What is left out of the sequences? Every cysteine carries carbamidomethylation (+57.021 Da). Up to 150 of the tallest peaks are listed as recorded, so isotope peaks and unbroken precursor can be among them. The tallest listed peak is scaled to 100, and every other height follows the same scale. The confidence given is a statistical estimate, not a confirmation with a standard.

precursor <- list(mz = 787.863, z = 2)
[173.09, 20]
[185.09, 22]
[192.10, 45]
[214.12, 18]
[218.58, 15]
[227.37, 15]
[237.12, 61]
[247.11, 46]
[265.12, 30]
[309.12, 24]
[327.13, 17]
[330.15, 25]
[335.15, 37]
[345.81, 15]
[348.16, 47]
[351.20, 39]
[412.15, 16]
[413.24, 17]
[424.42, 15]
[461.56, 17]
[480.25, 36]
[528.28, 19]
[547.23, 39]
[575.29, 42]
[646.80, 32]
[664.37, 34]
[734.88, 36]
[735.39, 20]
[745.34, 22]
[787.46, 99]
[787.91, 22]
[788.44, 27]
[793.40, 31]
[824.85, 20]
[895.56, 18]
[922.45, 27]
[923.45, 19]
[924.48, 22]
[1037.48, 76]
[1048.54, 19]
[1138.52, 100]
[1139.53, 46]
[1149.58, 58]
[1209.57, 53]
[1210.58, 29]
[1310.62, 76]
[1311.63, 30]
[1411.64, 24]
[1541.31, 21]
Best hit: YTTATDEEALEGFK
Estimated confidence: 99%
Alternative assignments: none found
PTMs: none; Cleavages seen: 10 of 13; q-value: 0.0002; Species: Aquifex aeolicus; Measured neutral mass: 1573.711 Da; Order not fixed by the main ion series: A9-L10, G12-K14
Peak identities: int TA 173.09, a2 237.12, b2-18 247.11, b2 265.12, b3-18 348.16, y3 351.20, y4 480.25, y12-18^2 646.80, y6 664.37, y7 793.40, y8 922.45, y8+i 923.45, y9 1037.48, y10 1138.52, y10+i 1139.53, y11 1209.57, y11+i 1210.58, y12 1310.62, y12+i 1311.63, y13 1411.64

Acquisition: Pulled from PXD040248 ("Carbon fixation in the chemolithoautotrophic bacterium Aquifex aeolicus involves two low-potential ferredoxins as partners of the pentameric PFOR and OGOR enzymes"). Sample origin: Aquifex aeolicus. Experimental condition: strain: VF5; material: cells; medium: SME mineral medium with H2/CO2 and thiosulfate; time: late exponential phase; extract: soluble fraction. For digestion, trypsin was used. Precursors were fragmented using HCD; instrument: Q Exactive.